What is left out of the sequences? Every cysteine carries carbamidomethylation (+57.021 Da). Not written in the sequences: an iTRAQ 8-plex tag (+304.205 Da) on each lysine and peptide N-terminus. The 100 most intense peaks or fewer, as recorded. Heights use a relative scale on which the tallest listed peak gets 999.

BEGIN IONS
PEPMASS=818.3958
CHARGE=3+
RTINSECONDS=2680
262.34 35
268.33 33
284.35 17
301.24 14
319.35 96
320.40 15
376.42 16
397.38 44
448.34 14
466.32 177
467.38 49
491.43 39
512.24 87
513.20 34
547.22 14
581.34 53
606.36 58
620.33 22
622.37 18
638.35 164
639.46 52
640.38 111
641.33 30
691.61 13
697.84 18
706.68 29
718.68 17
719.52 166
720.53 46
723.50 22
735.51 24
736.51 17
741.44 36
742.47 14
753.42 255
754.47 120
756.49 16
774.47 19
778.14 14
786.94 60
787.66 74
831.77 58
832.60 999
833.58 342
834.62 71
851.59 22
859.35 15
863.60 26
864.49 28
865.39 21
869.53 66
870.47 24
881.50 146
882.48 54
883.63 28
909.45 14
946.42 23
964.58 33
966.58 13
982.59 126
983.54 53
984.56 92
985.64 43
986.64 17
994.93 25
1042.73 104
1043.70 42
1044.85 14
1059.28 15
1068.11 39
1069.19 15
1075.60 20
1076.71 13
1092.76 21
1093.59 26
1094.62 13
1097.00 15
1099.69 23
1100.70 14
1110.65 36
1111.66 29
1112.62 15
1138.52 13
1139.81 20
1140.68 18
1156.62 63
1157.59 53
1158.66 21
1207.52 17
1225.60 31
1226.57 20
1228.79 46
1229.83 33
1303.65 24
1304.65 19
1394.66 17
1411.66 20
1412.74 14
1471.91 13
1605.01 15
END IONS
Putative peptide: ADDLLPLGEDQTQDGDFGSR - near certain, 99%
Chemical formula: C96[13C]7H161N28[15N]O40; Theoretical neutral mass: 2452.1661 Da; Precursor mass error: -0.2 ppm; Explained intensity: 69%; Observed mass: 2452.166 Da; Stretches of unproven order: A1-D2, P6-L7, S19-R20
Identified fragments: y2 = 262.34; y3 = 319.35; y4 = 466.32; y4 M+1 = 467.38; b2 = 491.43; y5 = 581.34; b3 = 606.36; y6-H2O = 620.33; y6 = 638.35; y6 M+1 = 639.46; b4 = 719.52; b4 M+1 = 720.53; y7-H2O = 735.51; y7 = 753.42; y7 M+1 = 754.47; b12²⁺ = 786.94; b5 = 832.60; b5 M+1 = 833.58; y8-NH3 = 864.49; y8 = 881.50; y8 M+1 = 882.48; y9-H2O = 964.58; y9 = 982.59; y9 M+1 = 983.54; b7 = 1042.73; b7 M+1 = 1043.70; b17²⁺ = 1068.11; y10-NH3 = 1093.59; y10-NH3 M+1 = 1094.62; b8 = 1099.69; b8 M+1 = 1100.70; y10 = 1110.65; y10 M+1 = 1111.66; y11 = 1225.60; y11 M+1 = 1226.57; b9 = 1228.79; b9 M+1 = 1229.83; y13 = 1411.66; y13 M+1 = 1412.74; b11 = 1471.91

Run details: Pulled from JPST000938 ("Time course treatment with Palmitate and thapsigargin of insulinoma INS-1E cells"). The sample is from Rattus rattus. Conditions of this sample: material: INS-1E insulinoma cells; strain: INS-1E. enzyme=trypsin. The peptide ions were fragmented by CID; the mass spectrometer was LTQ Orbitrap Velos. Expect fragment mass errors of up to 0.5 m/z.